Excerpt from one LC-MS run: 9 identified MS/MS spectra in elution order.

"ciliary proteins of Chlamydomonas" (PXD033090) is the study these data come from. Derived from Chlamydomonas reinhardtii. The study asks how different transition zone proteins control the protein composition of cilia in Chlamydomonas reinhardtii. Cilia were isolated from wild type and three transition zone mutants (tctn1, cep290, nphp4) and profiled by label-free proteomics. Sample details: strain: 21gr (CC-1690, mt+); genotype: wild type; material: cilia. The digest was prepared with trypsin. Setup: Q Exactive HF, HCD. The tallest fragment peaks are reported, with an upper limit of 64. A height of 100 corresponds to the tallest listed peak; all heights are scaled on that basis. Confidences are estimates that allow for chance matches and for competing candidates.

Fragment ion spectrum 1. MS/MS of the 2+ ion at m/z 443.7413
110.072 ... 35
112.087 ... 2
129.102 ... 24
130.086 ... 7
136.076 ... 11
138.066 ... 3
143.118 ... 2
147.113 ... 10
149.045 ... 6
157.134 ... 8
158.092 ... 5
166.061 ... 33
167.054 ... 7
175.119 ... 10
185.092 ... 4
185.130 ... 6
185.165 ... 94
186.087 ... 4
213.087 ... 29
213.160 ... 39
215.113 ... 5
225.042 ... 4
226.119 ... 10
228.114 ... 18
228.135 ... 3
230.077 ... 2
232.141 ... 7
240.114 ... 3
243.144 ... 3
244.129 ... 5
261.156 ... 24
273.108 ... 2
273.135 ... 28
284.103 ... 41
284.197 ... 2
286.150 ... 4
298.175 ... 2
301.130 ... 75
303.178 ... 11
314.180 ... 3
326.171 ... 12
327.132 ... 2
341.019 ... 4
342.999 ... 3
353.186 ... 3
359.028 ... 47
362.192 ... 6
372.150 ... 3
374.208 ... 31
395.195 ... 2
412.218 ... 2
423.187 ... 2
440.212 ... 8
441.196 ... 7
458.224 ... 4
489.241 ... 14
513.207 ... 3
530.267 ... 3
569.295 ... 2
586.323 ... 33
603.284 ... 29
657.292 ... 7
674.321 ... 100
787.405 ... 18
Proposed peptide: VLANDAAGR
Confidence in the match: high, 99%
Not ruled out: n/a
Peak assignments:
110.072 ... 35 ?
112.087 ... 2 Imm-R-NH3
129.102 ... 24 ?
130.086 ... 7 ?
136.076 ... 11 ?
138.066 ... 3 ?
143.118 ... 2 ?
147.113 ... 10 ?
149.045 ... 6 ?
157.134 ... 8 int LA-CO
158.092 ... 5 y1-NH3
166.061 ... 33 ?
167.054 ... 7 ?
175.119 ... 10 y1
185.092 ... 4 ?
185.130 ... 6 int LA
185.165 ... 94 a2
186.087 ... 4 int AN
213.087 ... 29 ?
213.160 ... 39 b2
215.113 ... 5 y2-NH3
225.042 ... 4 ?
226.119 ... 10 ?
228.114 ... 18 ?
228.135 ... 3 ?
230.077 ... 2 int ND
232.141 ... 7 y2
240.114 ... 3 ?
243.144 ... 3 ?
244.129 ... 5 ?
261.156 ... 24 ?
273.108 ... 2 ?
273.135 ... 28 ?
284.103 ... 41 ?
284.197 ... 2 b3
286.150 ... 4 y3-NH3
298.175 ... 2 ?
301.130 ... 75 ?
303.178 ... 11 y3
314.180 ... 3 ?
326.171 ... 12 ?
327.132 ... 2 ?
341.019 ... 4 ?
342.999 ... 3 ?
353.186 ... 3 ?
359.028 ... 47 ?
362.192 ... 6 ?
372.150 ... 3 int ANDA
374.208 ... 31 ?
395.195 ... 2 ?
412.218 ... 2 ?
423.187 ... 2 ?
440.212 ... 8 ?
441.196 ... 7 ?
458.224 ... 4 ?
489.241 ... 14 y5
513.207 ... 3 ?
530.267 ... 3 ?
569.295 ... 2 ?
586.323 ... 33 ?
603.284 ... 29 y6
657.292 ... 7 y7-NH3
674.321 ... 100 y7
787.405 ... 18 y8

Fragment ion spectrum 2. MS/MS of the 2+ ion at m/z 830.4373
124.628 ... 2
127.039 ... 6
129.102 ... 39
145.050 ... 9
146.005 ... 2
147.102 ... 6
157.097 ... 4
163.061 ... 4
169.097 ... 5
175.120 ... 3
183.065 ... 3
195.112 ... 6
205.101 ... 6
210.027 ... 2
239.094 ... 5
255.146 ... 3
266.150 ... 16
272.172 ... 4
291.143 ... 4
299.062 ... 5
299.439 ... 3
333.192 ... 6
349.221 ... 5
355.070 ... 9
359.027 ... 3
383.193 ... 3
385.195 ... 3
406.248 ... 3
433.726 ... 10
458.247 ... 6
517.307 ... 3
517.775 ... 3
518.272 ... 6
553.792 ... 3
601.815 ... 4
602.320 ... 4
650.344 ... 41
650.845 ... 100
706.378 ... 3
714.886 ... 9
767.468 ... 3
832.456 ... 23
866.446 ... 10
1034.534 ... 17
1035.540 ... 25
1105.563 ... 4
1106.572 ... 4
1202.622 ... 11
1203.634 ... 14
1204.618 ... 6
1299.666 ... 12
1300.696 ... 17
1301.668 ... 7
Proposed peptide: TMKPPAPAPPNASQPR
Confidence in the match: fairly high, 90%
Not ruled out: n/a
Protein match: Cilia- and flagella-associated protein 58 central coiled coil domain-containing protein (CHLRE_13g584400v5, A8HUA7)
Peak assignments:
124.628 ... 2 ?
127.039 ... 6 ?
129.102 ... 39 ?
145.050 ... 9 ?
146.005 ... 2 ?
147.102 ... 6 ?
157.097 ... 4 ?
163.061 ... 4 ?
169.097 ... 5 ?
175.120 ... 3 y1
183.065 ... 3 ?
195.112 ... 6 ?
205.101 ... 6 a2
210.027 ... 2 ?
239.094 ... 5 ?
255.146 ... 3 y2-NH3
266.150 ... 16 int PPA
272.172 ... 4 y2
291.143 ... 4 ?
299.062 ... 5 ?
299.439 ... 3 ?
333.192 ... 6 a3
349.221 ... 5 ?
355.070 ... 9 ?
359.027 ... 3 ?
383.193 ... 3 ?
385.195 ... 3 ?
406.248 ... 3 ?
433.726 ... 10 y8++
458.247 ... 6 b4
517.307 ... 3 ?
517.775 ... 3 y10++
518.272 ... 6 ?
553.792 ... 3 ?
601.815 ... 4 y12++
602.320 ... 4 y12++ M+1
650.344 ... 41 y13++
650.845 ... 100 ?
706.378 ... 3 ?
714.886 ... 9 ?
767.468 ... 3 ?
832.456 ... 23 ?
866.446 ... 10 y8
1034.534 ... 17 y10
1035.540 ... 25 ?
1105.563 ... 4 y11
1106.572 ... 4 y11 M+1
1202.622 ... 11 y12
1203.634 ... 14 y12 M+1
1204.618 ... 6 ?
1299.666 ... 12 y13
1300.696 ... 17 ?
1301.668 ... 7 ?

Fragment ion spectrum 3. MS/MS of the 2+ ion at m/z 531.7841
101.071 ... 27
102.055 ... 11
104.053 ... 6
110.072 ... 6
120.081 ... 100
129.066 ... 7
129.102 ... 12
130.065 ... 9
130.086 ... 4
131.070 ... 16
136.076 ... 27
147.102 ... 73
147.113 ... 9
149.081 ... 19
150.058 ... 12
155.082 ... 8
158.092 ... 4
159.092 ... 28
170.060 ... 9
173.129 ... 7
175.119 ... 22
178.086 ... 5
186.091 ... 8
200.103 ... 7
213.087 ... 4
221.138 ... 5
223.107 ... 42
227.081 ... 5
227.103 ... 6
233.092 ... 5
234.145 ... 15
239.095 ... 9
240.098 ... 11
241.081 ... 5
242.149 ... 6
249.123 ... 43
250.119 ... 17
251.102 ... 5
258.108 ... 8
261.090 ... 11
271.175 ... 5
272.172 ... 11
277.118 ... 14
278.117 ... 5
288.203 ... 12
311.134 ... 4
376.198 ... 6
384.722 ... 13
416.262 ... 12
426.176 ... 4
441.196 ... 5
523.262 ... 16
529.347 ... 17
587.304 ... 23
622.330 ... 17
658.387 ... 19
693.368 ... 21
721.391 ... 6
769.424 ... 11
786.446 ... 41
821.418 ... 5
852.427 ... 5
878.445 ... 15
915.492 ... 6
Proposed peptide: FEQELQLR
Confidence in the match: high, 99%
Not ruled out: n/a
Protein match: Uncharacterized protein (CHLRE_09g387912v5, A0A2K3DDV8)
Peak assignments:
101.071 ... 27 Imm-Q
102.055 ... 11 Imm-E
104.053 ... 6 ?
110.072 ... 6 ?
120.081 ... 100 Imm-F
129.066 ... 7 ?
129.102 ... 12 ?
130.065 ... 9 ?
130.086 ... 4 ?
131.070 ... 16 ?
136.076 ... 27 ?
147.102 ... 73 ?
147.113 ... 9 ?
149.081 ... 19 ?
150.058 ... 12 ?
155.082 ... 8 ?
158.092 ... 4 y1-NH3
159.092 ... 28 ?
170.060 ... 9 ?
173.129 ... 7 ?
175.119 ... 22 y1
178.086 ... 5 ?
186.091 ... 8 ?
200.103 ... 7 ?
213.087 ... 4 ?
221.138 ... 5 ?
223.107 ... 42 ?
227.081 ... 5 ?
227.103 ... 6 ?
233.092 ... 5 ?
234.145 ... 15 ?
239.095 ... 9 ?
240.098 ... 11 ?
241.081 ... 5 ?
242.149 ... 6 ?
249.123 ... 43 a2
250.119 ... 17 ?
251.102 ... 5 ?
258.108 ... 8 ?
261.090 ... 11 ?
271.175 ... 5 y2-NH3
272.172 ... 11 ?
277.118 ... 14 b2
278.117 ... 5 ?
288.203 ... 12 y2
311.134 ... 4 ?
376.198 ... 6 ?
384.722 ... 13 y6-H2O++
416.262 ... 12 y3
426.176 ... 4 ?
441.196 ... 5 ?
523.262 ... 16 ?
529.347 ... 17 y4
587.304 ... 23 ?
622.330 ... 17 ?
658.387 ... 19 y5
693.368 ... 21 ?
721.391 ... 6 ?
769.424 ... 11 y6-NH3
786.446 ... 41 y6
821.418 ... 5 ?
852.427 ... 5 ?
878.445 ... 15 ?
915.492 ... 6 y7

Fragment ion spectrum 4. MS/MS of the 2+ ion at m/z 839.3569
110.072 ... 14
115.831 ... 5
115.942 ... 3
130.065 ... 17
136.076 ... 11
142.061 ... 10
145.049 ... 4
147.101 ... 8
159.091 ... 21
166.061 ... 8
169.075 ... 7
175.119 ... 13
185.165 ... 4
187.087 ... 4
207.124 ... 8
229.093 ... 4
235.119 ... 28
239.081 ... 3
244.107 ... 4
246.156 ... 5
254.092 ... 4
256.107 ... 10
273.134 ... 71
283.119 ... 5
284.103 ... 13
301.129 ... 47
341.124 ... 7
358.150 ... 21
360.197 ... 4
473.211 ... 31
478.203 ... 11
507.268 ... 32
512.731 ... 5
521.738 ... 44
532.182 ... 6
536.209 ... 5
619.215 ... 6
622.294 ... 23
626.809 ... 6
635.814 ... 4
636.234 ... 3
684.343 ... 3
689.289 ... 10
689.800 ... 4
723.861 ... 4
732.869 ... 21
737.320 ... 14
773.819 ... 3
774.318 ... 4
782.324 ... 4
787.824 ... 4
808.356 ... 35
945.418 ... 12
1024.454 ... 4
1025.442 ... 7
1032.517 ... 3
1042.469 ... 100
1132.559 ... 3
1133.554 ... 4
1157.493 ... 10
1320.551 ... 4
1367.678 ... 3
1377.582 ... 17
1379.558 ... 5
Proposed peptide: NWGYDPHADDFNAR
Confidence in the match: high, 99%
Not ruled out: n/a
Protein match: Flagellar associated protein (CHLRE_05g238280v5, A0A2K3DSZ7)
Peak assignments:
110.072 ... 14 Imm-H
115.831 ... 5 ?
115.942 ... 3 ?
130.065 ... 17 ?
136.076 ... 11 Imm-Y
142.061 ... 10 ?
145.049 ... 4 ?
147.101 ... 8 ?
159.091 ... 21 Imm-W
166.061 ... 8 ?
169.075 ... 7 ?
175.119 ... 13 y1
185.165 ... 4 ?
187.087 ... 4 ?
207.124 ... 8 int PH-CO
229.093 ... 4 ?
235.119 ... 28 int PH
239.081 ... 3 ?
244.107 ... 4 int WG
246.156 ... 5 y2
254.092 ... 4 ?
256.107 ... 10 ?
273.134 ... 71 a2
283.119 ... 5 b2-H2O
284.103 ... 13 b2-NH3
301.129 ... 47 b2
341.124 ... 7 b3-NH3
358.150 ... 21 b3
360.197 ... 4 y3
473.211 ... 31 y8++
478.203 ... 11 ?
507.268 ... 32 y4
512.731 ... 5 y9-H2O++
521.738 ... 44 y9++
532.182 ... 6 ?
536.209 ... 5 int PHADD
619.215 ... 6 b5-NH3
622.294 ... 23 y5
626.809 ... 6 ?
635.814 ... 4 ?
636.234 ... 3 b5
684.343 ... 3 ?
689.289 ... 10 y12++
689.800 ... 4 ?
723.861 ... 4 ?
732.869 ... 21 ?
737.320 ... 14 y6
773.819 ... 3 y13-NH3++
774.318 ... 4 y13-NH3++ M+1
782.324 ... 4 y13++
787.824 ... 4 ?
808.356 ... 35 y7
945.418 ... 12 y8
1024.454 ... 4 y9-H2O
1025.442 ... 7 y9-NH3
1032.517 ... 3 ?
1042.469 ... 100 y9
1132.559 ... 3 ?
1133.554 ... 4 ?
1157.493 ... 10 y10
1320.551 ... 4 y11
1367.678 ... 3 ?
1377.582 ... 17 y12
1379.558 ... 5 ?

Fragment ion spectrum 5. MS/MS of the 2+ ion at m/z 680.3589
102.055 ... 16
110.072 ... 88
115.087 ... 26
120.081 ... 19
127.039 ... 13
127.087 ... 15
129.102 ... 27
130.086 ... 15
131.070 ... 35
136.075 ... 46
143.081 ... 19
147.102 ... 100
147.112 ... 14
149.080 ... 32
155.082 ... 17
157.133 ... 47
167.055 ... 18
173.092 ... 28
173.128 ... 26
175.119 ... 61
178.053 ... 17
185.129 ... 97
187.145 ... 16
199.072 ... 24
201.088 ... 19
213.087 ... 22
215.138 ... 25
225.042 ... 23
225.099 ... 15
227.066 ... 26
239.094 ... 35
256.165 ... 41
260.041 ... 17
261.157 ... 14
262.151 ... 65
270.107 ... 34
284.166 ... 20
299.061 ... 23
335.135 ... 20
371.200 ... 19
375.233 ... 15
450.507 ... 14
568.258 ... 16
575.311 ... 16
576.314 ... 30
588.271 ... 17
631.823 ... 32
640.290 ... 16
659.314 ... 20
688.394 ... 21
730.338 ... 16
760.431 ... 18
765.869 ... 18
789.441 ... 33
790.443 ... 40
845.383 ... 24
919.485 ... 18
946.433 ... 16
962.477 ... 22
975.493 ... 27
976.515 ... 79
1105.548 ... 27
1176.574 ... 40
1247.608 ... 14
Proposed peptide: LAAEGETLAEISR
Confidence in the match: high, 99%
Not ruled out: n/a
Protein match: Flagellar associated protein (CHLRE_02g077600v5, A0A2K3E0D7)
Peak assignments:
102.055 ... 16 Imm-E
110.072 ... 88 ?
115.087 ... 26 ?
120.081 ... 19 ?
127.039 ... 13 ?
127.087 ... 15 ?
129.102 ... 27 ?
130.086 ... 15 ?
131.070 ... 35 ?
136.075 ... 46 ?
143.081 ... 19 ?
147.102 ... 100 ?
147.112 ... 14 ?
149.080 ... 32 ?
155.082 ... 17 ?
157.133 ... 47 a2
167.055 ... 18 ?
173.092 ... 28 ?
173.128 ... 26 ?
175.119 ... 61 y1
178.053 ... 17 ?
185.129 ... 97 b2
187.145 ... 16 ?
199.072 ... 24 ?
201.088 ... 19 ?
213.087 ... 22 ?
215.138 ... 25 ?
225.042 ... 23 ?
225.099 ... 15 ?
227.066 ... 26 ?
239.094 ... 35 ?
256.165 ... 41 b3
260.041 ... 17 ?
261.157 ... 14 ?
262.151 ... 65 y2
270.107 ... 34 ?
284.166 ... 20 ?
299.061 ... 23 ?
335.135 ... 20 ?
371.200 ... 19 ?
375.233 ... 15 y3
450.507 ... 14 ?
568.258 ... 16 ?
575.311 ... 16 y5
576.314 ... 30 ?
588.271 ... 17 ?
631.823 ... 32 ?
640.290 ... 16 ?
659.314 ... 20 ?
688.394 ... 21 y6
730.338 ... 16 ?
760.431 ... 18 ?
765.869 ... 18 ?
789.441 ... 33 y7
790.443 ... 40 ?
845.383 ... 24 ?
919.485 ... 18 ?
946.433 ... 16 ?
962.477 ... 22 ?
975.493 ... 27 y9
976.515 ... 79 ?
1105.548 ... 27 ?
1176.574 ... 40 ?
1247.608 ... 14 ?

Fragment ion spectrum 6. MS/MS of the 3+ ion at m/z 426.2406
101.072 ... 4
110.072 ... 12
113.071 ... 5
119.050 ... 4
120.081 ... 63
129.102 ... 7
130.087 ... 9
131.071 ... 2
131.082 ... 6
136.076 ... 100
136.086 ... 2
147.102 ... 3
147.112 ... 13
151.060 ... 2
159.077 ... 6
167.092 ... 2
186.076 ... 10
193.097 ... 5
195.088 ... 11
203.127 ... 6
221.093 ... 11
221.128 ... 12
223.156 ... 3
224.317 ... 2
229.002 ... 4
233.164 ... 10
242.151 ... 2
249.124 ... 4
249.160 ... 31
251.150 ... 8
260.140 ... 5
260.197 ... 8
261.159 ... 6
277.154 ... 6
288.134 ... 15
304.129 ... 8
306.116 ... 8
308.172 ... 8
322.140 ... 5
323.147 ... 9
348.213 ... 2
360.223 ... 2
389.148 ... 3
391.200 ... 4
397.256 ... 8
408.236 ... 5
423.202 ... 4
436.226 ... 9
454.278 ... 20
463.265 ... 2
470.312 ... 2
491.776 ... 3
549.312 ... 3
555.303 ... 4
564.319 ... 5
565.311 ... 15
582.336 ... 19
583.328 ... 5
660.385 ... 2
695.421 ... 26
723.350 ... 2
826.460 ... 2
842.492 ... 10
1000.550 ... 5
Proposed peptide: IYGTFLQGHLK
Confidence in the match: high, 99%
Not ruled out: n/a
Peak assignments:
101.072 ... 4 Imm-Q
110.072 ... 12 Imm-H
113.071 ... 5 ?
119.050 ... 4 ?
120.081 ... 63 Imm-F
129.102 ... 7 y1-H2O
130.087 ... 9 y1-NH3
131.071 ... 2 ?
131.082 ... 6 int GT-CO
136.076 ... 100 Imm-Y
136.086 ... 2 ?
147.102 ... 3 ?
147.112 ... 13 y1
151.060 ... 2 ?
159.077 ... 6 int GT
167.092 ... 2 int GH-CO
186.076 ... 10 ?
193.097 ... 5 int YG-CO
195.088 ... 11 int GH
203.127 ... 6 ?
221.093 ... 11 int YG
221.128 ... 12 int TF-CO
223.156 ... 3 int HL-CO
224.317 ... 2 ?
229.002 ... 4 ?
233.164 ... 10 int FL-CO
242.151 ... 2 int LQ
249.124 ... 4 int TF
249.160 ... 31 a2
251.150 ... 8 int HL
260.140 ... 5 ?
260.197 ... 8 y2
261.159 ... 6 int FL
277.154 ... 6 b2
288.134 ... 15 ?
304.129 ... 8 int YGT-H2O
306.116 ... 8 ?
308.172 ... 8 int GHL
322.140 ... 5 int YGT
323.147 ... 9 int QGH
348.213 ... 2 y6++
360.223 ... 2 ?
389.148 ... 3 ?
391.200 ... 4 ?
397.256 ... 8 y3
408.236 ... 5 ?
423.202 ... 4 ?
436.226 ... 9 ?
454.278 ... 20 y4
463.265 ... 2 y8-H2O++
470.312 ... 2 ?
491.776 ... 3 y9-H2O++
549.312 ... 3 ?
555.303 ... 4 ?
564.319 ... 5 ?
565.311 ... 15 y5-NH3
582.336 ... 19 y5
583.328 ... 5 ?
660.385 ... 2 ?
695.421 ... 26 y6
723.350 ... 2 ?
826.460 ... 2 ?
842.492 ... 10 y7
1000.550 ... 5 y9

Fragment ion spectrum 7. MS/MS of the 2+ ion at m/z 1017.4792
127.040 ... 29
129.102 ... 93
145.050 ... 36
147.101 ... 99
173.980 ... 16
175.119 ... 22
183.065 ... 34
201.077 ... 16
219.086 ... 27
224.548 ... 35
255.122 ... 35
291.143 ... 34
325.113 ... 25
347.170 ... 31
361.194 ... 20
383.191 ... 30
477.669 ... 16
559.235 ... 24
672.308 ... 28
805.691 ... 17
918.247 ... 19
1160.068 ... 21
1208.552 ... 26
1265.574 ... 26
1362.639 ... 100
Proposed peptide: IKDGEEPGPDTELEYWR
Confidence in the match: fairly high, 90%
Not ruled out: n/a
Protein match: AAA+ ATPase domain-containing protein (CHLRE_11g476050v5, A0A2K3D8D3)
Peak assignments:
127.040 ... 29 ?
129.102 ... 93 ?
145.050 ... 36 ?
147.101 ... 99 ?
173.980 ... 16 ?
175.119 ... 22 y1
183.065 ... 34 ?
201.077 ... 16 ?
219.086 ... 27 ?
224.548 ... 35 ?
255.122 ... 35 ?
291.143 ... 34 ?
325.113 ... 25 ?
347.170 ... 31 ?
361.194 ... 20 y2
383.191 ... 30 ?
477.669 ... 16 ?
559.235 ... 24 ?
672.308 ... 28 b6
805.691 ... 17 ?
918.247 ... 19 ?
1160.068 ... 21 ?
1208.552 ... 26 y9
1265.574 ... 26 y10
1362.639 ... 100 y11

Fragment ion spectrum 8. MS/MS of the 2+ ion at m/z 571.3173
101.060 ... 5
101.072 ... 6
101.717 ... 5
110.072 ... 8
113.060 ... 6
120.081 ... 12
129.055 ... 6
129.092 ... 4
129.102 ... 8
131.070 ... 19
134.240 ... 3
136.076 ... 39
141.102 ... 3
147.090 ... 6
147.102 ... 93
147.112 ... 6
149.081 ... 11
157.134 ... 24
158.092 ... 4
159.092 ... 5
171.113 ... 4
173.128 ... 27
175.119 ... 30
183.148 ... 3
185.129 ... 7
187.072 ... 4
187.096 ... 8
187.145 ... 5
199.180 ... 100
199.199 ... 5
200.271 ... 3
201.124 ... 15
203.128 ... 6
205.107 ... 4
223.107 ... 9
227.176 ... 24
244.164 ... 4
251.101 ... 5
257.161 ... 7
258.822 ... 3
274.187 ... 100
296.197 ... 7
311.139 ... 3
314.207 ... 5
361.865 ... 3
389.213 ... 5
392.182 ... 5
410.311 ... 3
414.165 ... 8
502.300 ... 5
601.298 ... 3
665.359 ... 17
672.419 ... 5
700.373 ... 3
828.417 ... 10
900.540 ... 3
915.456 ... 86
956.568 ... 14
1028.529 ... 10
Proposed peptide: IISYYLDVR
Confidence in the match: high, 99%
Not ruled out: n/a
Protein match: WW domain-containing protein (CHLRE_06g278234v5, A0A2K3DP80)
Peak assignments:
101.060 ... 5 ?
101.072 ... 6 ?
101.717 ... 5 ?
110.072 ... 8 ?
113.060 ... 6 ?
120.081 ... 12 ?
129.055 ... 6 ?
129.092 ... 4 ?
129.102 ... 8 ?
131.070 ... 19 ?
134.240 ... 3 ?
136.076 ... 39 Imm-Y
141.102 ... 3 ?
147.090 ... 6 ?
147.102 ... 93 ?
147.112 ... 6 ?
149.081 ... 11 ?
157.134 ... 24 ?
158.092 ... 4 y1-NH3
159.092 ... 5 ?
171.113 ... 4 ?
173.128 ... 27 int IS-CO
175.119 ... 30 y1
183.148 ... 3 ?
185.129 ... 7 ?
187.072 ... 4 ?
187.096 ... 8 ?
187.145 ... 5 ?
199.180 ... 100 a2
199.199 ... 5 ?
200.271 ... 3 ?
201.124 ... 15 int IS
203.128 ... 6 ?
205.107 ... 4 ?
223.107 ... 9 int SY-CO
227.176 ... 24 b2
244.164 ... 4 ?
251.101 ... 5 int SY
257.161 ... 7 y2-NH3
258.822 ... 3 ?
274.187 ... 100 y2
296.197 ... 7 b3-H2O
311.139 ... 3 ?
314.207 ... 5 b3
361.865 ... 3 ?
389.213 ... 5 y3
392.182 ... 5 int YLD
410.311 ... 3 ?
414.165 ... 8 int SYY
502.300 ... 5 y4
601.298 ... 3 ?
665.359 ... 17 y5
672.419 ... 5 ?
700.373 ... 3 ?
828.417 ... 10 y6
900.540 ... 3 ?
915.456 ... 86 y7
956.568 ... 14 ?
1028.529 ... 10 y8

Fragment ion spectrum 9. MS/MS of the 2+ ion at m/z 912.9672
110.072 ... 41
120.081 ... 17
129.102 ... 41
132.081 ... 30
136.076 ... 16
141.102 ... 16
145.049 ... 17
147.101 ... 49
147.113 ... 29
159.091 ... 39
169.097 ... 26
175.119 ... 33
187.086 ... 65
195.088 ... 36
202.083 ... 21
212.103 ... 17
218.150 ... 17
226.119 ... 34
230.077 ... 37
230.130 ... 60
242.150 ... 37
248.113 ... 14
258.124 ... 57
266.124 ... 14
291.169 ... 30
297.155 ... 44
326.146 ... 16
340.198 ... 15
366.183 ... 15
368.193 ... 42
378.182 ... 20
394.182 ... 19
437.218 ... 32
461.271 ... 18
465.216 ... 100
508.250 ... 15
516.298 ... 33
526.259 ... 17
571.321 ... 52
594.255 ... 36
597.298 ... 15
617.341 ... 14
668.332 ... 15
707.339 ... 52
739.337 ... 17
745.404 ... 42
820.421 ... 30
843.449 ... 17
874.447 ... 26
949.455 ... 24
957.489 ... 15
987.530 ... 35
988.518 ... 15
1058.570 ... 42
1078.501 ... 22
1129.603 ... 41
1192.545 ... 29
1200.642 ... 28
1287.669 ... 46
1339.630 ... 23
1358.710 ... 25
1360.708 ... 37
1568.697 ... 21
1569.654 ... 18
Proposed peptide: HGAGAAPTDLSMALAGISGK
Confidence in the match: fairly high, 90%
Not ruled out: n/a
Protein match: Flagellar associated protein (CHLRE_12g518050v5, A0A2K3D3W4)
Peak assignments:
110.072 ... 41 Imm-H
120.081 ... 17 ?
129.102 ... 41 y1-H2O
132.081 ... 30 ?
136.076 ... 16 ?
141.102 ... 16 ?
145.049 ... 17 ?
147.101 ... 49 ?
147.113 ... 29 y1
159.091 ... 39 ?
169.097 ... 26 ?
175.119 ... 33 ?
187.086 ... 65 ?
195.088 ... 36 b2
202.083 ... 21 ?
212.103 ... 17 ?
218.150 ... 17 ?
226.119 ... 34 ?
230.077 ... 37 ?
230.130 ... 60 ?
242.150 ... 37 ?
248.113 ... 14 b3-H2O
258.124 ... 57 ?
266.124 ... 14 b3
291.169 ... 30 y3
297.155 ... 44 ?
326.146 ... 16 ?
340.198 ... 15 ?
366.183 ... 15 ?
368.193 ... 42 ?
378.182 ... 20 ?
394.182 ... 19 b5
437.218 ... 32 b10-H2O++
461.271 ... 18 y5
465.216 ... 100 b6
508.250 ... 15 ?
516.298 ... 33 ?
526.259 ... 17 ?
571.321 ... 52 ?
594.255 ... 36 ?
597.298 ... 15 ?
617.341 ... 14 ?
668.332 ... 15 ?
707.339 ... 52 ?
739.337 ... 17 ?
745.404 ... 42 ?
820.421 ... 30 ?
843.449 ... 17 ?
874.447 ... 26 ?
949.455 ... 24 ?
957.489 ... 15 ?
987.530 ... 35 ?
988.518 ... 15 ?
1058.570 ... 42 ?
1078.501 ... 22 ?
1129.603 ... 41 ?
1192.545 ... 29 ?
1200.642 ... 28 ?
1287.669 ... 46 ?
1339.630 ... 23 ?
1358.710 ... 25 ?
1360.708 ... 37 y14
1568.697 ... 21 ?
1569.654 ... 18 ?
Further peaks fit a co-eluting peptide: AWNNFNEEILESC[Carbamidomethyl]AK, 2+, precursor 912.92. Ions: y2 218.150, b2 258.124, y3 378.182, y5 594.255, y6 707.339, y7 820.421, y9 1078.501, y10 1192.545